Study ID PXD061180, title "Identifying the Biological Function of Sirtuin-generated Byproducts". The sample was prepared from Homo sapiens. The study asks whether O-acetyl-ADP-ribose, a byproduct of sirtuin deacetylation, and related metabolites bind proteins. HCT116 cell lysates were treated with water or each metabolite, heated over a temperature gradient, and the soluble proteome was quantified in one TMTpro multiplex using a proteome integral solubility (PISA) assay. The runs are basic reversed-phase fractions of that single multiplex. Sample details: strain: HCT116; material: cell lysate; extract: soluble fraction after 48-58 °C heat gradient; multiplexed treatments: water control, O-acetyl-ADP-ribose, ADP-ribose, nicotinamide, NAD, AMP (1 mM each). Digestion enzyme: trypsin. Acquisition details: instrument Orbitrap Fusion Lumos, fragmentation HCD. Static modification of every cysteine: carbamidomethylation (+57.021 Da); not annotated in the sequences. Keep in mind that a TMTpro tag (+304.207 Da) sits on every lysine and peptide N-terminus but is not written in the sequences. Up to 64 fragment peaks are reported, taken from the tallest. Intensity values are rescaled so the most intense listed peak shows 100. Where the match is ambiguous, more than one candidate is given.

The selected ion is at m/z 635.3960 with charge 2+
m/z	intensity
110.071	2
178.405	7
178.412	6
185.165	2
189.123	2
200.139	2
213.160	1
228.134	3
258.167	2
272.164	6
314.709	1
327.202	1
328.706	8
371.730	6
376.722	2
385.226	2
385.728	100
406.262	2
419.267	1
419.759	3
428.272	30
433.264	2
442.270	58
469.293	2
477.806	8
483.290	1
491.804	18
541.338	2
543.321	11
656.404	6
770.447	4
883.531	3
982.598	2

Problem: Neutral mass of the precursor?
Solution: From (m/z − 1.00728) × 2 we get 1268.777 Da.

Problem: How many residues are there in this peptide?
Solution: 9 residues.

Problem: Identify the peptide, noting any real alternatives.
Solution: THINIVVIG
Conf.: near certain

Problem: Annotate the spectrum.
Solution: [(385.728, "b4++"), (442.270, "b5++"), (491.804, "b6++"), (543.321, "b2"), (656.404, "b3"), (770.447, "b4"), (883.531, "b5"), (228.134, "internal IN"), (185.165, "internal IV-CO"), (200.139, "internal IN-CO"), (110.071, "Imm-H"), (982.598, "b6"), (189.123, "y2"), (433.264, "b5-H2O++"), (541.338, "b7++"), (376.722, "b4-H2O++"), (406.262, "b1"), (327.202, "internal NIV"), (483.290, "b6-NH3++"), (213.160, "internal IV")]

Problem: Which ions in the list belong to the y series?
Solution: y2.

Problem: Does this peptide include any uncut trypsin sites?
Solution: It has none.